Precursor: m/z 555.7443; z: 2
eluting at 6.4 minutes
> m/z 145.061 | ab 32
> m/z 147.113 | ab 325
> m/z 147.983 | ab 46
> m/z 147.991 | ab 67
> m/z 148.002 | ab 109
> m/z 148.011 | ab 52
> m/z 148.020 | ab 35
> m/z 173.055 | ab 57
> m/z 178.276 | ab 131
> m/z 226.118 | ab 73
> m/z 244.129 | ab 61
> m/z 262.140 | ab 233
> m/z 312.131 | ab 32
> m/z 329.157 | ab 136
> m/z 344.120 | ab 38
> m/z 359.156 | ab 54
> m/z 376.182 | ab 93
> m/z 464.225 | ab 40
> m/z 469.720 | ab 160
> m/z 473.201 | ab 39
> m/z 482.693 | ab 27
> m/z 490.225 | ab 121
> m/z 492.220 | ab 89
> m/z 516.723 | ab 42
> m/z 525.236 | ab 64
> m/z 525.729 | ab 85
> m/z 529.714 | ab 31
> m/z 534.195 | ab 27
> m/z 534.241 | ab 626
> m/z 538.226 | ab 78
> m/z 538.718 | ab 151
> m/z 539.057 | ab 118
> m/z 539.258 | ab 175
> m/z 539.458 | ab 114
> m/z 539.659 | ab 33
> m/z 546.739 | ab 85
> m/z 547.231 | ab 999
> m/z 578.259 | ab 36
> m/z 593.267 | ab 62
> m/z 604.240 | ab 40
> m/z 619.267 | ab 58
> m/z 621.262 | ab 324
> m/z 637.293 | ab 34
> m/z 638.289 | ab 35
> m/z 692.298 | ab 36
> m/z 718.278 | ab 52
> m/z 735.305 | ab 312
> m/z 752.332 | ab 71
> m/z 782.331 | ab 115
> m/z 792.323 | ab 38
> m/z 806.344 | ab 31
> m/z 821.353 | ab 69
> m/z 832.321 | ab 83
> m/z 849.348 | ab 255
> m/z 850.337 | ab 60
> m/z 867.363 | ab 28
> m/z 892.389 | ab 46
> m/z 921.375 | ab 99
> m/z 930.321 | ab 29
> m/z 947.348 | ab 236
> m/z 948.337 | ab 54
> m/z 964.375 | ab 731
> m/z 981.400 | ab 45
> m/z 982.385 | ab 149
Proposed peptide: [Carbamyl]-ERYENNDK - fairly confident, 90%
Elemental formula: C44H67N15O19; Error: +0.3 ppm; Intensity explained: 64%; Bonds covered: 7 of 7; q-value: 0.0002; Organism: Homo sapiens; Neutral mass: 1109.474 Da
Fragment matches:
> m/z 145.061 | ab 32 | ion a1
> m/z 147.113 | ab 325 | ion y1
> m/z 147.983 | ab 46 | ion ?
> m/z 147.991 | ab 67 | ion ?
> m/z 148.002 | ab 109 | ion ?
> m/z 148.011 | ab 52 | ion ?
> m/z 148.020 | ab 35 | ion ?
> m/z 173.055 | ab 57 | ion b1
> m/z 178.276 | ab 131 | ion ?
> m/z 226.118 | ab 73 | ion ?
> m/z 244.129 | ab 61 | ion y2-H2O
> m/z 262.140 | ab 233 | ion y2
> m/z 312.131 | ab 32 | ion b2-NH3
> m/z 329.157 | ab 136 | ion b2
> m/z 344.120 | ab 38 | ion internal-NND
> m/z 359.156 | ab 54 | ion y3-NH3
> m/z 376.182 | ab 93 | ion y3
> m/z 464.225 | ab 40 | ion a3
> m/z 469.720 | ab 160 | ion y7^2
> m/z 473.201 | ab 39 | ion y4-NH3
> m/z 482.693 | ab 27 | ion b7^2
> m/z 490.225 | ab 121 | ion y4
> m/z 492.220 | ab 89 | ion b3
> m/z 516.723 | ab 42 | ion ?
> m/z 525.236 | ab 64 | ion ?
> m/z 525.729 | ab 85 | ion ?
> m/z 529.714 | ab 31 | ion ?
> m/z 534.195 | ab 27 | ion ?
> m/z 534.241 | ab 626 | ion ?
> m/z 538.226 | ab 78 | ion ?
> m/z 538.718 | ab 151 | ion ?
> m/z 539.057 | ab 118 | ion ?
> m/z 539.258 | ab 175 | ion ?
> m/z 539.458 | ab 114 | ion ?
> m/z 539.659 | ab 33 | ion ?
> m/z 546.739 | ab 85 | ion prec-H2O^2
> m/z 547.231 | ab 999 | ion prec-NH3^2
> m/z 578.259 | ab 36 | ion ?
> m/z 593.267 | ab 62 | ion a4
> m/z 604.240 | ab 40 | ion b4-NH3
> m/z 619.267 | ab 58 | ion y5
> m/z 621.262 | ab 324 | ion b4
> m/z 637.293 | ab 34 | ion ?
> m/z 638.289 | ab 35 | ion ?
> m/z 692.298 | ab 36 | ion ?
> m/z 718.278 | ab 52 | ion b5-NH3
> m/z 735.305 | ab 312 | ion b5
> m/z 752.332 | ab 71 | ion ?
> m/z 782.331 | ab 115 | ion y6
> m/z 792.323 | ab 38 | ion ?
> m/z 806.344 | ab 31 | ion ?
> m/z 821.353 | ab 69 | ion a6
> m/z 832.321 | ab 83 | ion b6-NH3
> m/z 849.348 | ab 255 | ion b6
> m/z 850.337 | ab 60 | ion ?
> m/z 867.363 | ab 28 | ion ?
> m/z 892.389 | ab 46 | ion ?
> m/z 921.375 | ab 99 | ion ?
> m/z 930.321 | ab 29 | ion ?
> m/z 947.348 | ab 236 | ion b7-NH3
> m/z 948.337 | ab 54 | ion ?
> m/z 964.375 | ab 731 | ion b7
> m/z 981.400 | ab 45 | ion ?
> m/z 982.385 | ab 149 | ion ?

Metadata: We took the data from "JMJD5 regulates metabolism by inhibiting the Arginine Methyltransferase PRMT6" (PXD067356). The study's record names Homo sapiens and Mus musculus. Sample details: genotype: JMJD5 wild type. The protease here was trypsin. MS/MS on Orbitrap Fusion Lumos, fragmentation by HCD.